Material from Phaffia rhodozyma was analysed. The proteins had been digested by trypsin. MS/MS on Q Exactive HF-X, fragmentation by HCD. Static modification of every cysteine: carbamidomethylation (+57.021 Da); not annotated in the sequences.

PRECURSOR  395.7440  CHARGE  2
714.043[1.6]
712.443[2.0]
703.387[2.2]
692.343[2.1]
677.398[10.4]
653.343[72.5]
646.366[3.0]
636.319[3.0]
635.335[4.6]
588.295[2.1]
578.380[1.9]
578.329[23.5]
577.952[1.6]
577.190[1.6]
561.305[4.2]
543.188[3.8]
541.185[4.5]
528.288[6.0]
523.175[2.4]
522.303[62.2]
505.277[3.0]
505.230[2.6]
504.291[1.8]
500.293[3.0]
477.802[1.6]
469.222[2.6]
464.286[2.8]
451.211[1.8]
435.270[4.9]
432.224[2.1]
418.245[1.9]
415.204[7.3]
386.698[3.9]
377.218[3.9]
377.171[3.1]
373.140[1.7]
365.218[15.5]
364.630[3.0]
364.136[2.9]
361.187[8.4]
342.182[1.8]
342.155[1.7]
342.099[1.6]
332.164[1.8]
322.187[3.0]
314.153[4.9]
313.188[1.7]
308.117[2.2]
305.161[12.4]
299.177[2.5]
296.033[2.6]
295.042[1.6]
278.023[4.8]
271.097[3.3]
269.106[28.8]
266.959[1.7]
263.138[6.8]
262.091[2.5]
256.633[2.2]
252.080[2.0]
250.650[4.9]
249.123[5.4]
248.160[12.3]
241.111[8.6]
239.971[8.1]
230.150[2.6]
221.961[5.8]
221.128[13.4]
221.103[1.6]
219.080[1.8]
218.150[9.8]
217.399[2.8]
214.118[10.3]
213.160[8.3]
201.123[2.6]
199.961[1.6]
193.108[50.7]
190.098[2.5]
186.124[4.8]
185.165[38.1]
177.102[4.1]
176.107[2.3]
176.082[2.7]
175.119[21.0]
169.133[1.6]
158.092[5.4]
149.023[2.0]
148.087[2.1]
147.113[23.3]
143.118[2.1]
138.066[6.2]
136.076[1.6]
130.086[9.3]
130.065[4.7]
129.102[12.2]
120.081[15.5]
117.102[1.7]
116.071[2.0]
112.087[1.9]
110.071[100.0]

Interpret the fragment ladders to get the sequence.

The precursor m/z of 395.7440 at charge 2+ translates to a neutral mass of 789.473 Da.

y series, read from the C-terminus, starting from water plus a proton (19.018):
y1 147.113: +128.095 = K
y2 218.150: +71.037 = A
y3 365.218: +147.068 = F
y4 464.286: +99.068 = V
y5 578.329: +114.043 = N
y6 677.398: +99.069 = V
From the end of the y ladder to the whole peptide (MH+): 113.08 = L/I

With a calculated mass of 789.475 Da, LVNVFAK is the matched peptide. Note that the steps do not separate L from I.

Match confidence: very strong
Peaks accounted for: 185.17 -> a2+, 578.33 -> y5+, 147.11 -> y1+, 120.08 -> imm. F, 365.22 -> y3+, 129.10 -> y1-H2O+, 677.40 -> y6+, 218.15 -> y2+, 130.09 -> y1-NH3+, 361.19 -> internal NVF, 213.16 -> b2+, 561.31 -> y5-NH3+, 464.29 -> y4+, 201.12 -> y2-NH3+, 432.22 -> internal NVFA, 313.19 -> internal VNV